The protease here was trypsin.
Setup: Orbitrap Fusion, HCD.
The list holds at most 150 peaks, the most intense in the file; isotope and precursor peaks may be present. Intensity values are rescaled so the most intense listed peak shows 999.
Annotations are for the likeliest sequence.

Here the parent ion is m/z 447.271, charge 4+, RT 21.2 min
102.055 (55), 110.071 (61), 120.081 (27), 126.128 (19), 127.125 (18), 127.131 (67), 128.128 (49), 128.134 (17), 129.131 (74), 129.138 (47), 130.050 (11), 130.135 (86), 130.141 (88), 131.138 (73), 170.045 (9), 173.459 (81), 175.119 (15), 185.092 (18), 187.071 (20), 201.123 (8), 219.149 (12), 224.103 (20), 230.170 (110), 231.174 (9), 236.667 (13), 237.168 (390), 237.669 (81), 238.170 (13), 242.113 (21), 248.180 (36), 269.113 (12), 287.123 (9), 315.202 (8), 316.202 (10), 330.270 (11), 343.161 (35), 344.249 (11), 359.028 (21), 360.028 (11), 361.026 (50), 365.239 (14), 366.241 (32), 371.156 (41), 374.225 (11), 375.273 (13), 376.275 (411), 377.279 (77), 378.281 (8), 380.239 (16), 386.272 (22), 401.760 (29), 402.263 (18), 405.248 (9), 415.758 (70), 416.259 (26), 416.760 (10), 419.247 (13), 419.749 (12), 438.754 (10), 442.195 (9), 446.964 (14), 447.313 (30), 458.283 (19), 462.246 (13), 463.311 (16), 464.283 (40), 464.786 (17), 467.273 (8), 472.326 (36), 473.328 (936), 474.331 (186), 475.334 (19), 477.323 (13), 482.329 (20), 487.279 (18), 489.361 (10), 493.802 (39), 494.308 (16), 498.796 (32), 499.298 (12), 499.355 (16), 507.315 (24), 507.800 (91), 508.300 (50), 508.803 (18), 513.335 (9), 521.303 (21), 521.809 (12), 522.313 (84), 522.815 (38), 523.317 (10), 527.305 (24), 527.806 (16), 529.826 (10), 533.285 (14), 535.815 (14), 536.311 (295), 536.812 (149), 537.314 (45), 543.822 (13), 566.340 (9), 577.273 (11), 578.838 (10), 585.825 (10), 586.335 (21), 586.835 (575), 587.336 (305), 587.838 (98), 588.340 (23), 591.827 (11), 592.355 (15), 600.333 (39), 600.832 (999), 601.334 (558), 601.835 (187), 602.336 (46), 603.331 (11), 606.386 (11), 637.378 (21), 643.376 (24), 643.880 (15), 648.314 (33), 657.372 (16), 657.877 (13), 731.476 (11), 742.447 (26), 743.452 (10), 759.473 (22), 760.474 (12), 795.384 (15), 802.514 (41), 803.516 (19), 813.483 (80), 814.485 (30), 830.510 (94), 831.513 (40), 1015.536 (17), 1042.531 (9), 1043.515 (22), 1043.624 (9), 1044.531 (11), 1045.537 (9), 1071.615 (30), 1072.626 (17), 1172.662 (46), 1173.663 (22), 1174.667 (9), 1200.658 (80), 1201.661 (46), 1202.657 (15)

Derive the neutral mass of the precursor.
First m/z − 1.00728, then × 4: 1785.055 Da.

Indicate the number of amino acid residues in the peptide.
Peptide length = 12 residues.

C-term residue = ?
It is lysine (K).

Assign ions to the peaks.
{"376.275": "y1", "473.328": "y2", "237.168": "y2^2+", "386.272": "b1", "499.355": "b2", "759.473": "b4", "380.239": "b4^2+", "830.510": "b5", "415.758": "b5^2+", "464.283": "b6^2+", "507.800": "b7^2+", "1071.615": "b8", "536.311": "b8^2+", "1200.658": "b9", "600.832": "b9^2+", "657.372": "b10^2+", "586.835": "y9-H2O^2+", "482.329": "b2-NH3", "742.447": "b4-NH3", "813.483": "b5-NH3", "498.796": "b7-H2O^2+", "527.305": "b8-H2O^2+", "591.827": "b9-H2O^2+", "731.476": "a4", "802.514": "a5", "1043.624": "a8", "1172.662": "a9", "185.092": "internal PS", "187.071": "internal GE", "224.103": "internal PSG-H2O", "242.113": "internal PSG", "371.156": "internal PSGE", "102.055": "E immonium", "230.170": "intact tag", "126.128": "tag reporter", "127.125": "tag reporter", "127.131": "tag reporter", "128.128": "tag reporter", "128.134": "tag reporter", "129.131": "tag reporter", "129.138": "tag reporter", "130.135": "tag reporter", "130.141": "tag reporter", "131.138": "tag reporter", "231.174": "intact tag iso1", "237.669": "y2^2+ iso1", "238.170": "y2^2+ iso2", "377.279": "y1 iso1", "378.281": "y1 iso2", "416.259": "b5^2+ iso1", "416.760": "b5^2+ iso2", "464.786": "b6^2+ iso1", "474.331": "y2 iso1", "475.334": "y2 iso2", "499.298": "b7-H2O^2+ iso1", "508.300": "b7^2+ iso1", "508.803": "b7^2+ iso2", "527.806": "b8-H2O^2+ iso1", "536.812": "b8^2+ iso1", "537.314": "b8^2+ iso2", "587.336": "y9-H2O^2+ iso1", "587.838": "y9-H2O^2+ iso2", "588.340": "y9-H2O^2+ iso3", "601.334": "b9^2+ iso1", "601.835": "b9^2+ iso2", "602.336": "b9^2+ iso3", "657.877": "b10^2+ iso1", "743.452": "b4-NH3 iso1", "760.474": "b4 iso1", "803.516": "a5 iso1", "814.485": "b5-NH3 iso1", "831.513": "b5 iso1", "1072.626": "b8 iso1", "1173.663": "a9 iso1", "1174.667": "a9 iso2", "1201.661": "b9 iso1", "1202.657": "b9 iso2"}

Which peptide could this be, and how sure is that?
{"[TMT6plex]-RIPYAPSGEIPK[TMT6plex]": 0.99}

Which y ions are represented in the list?
y1 and y2.

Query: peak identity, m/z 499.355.
Ion b2 is the peak at m/z 499.355: the first 2 residues (RI), charge 1+.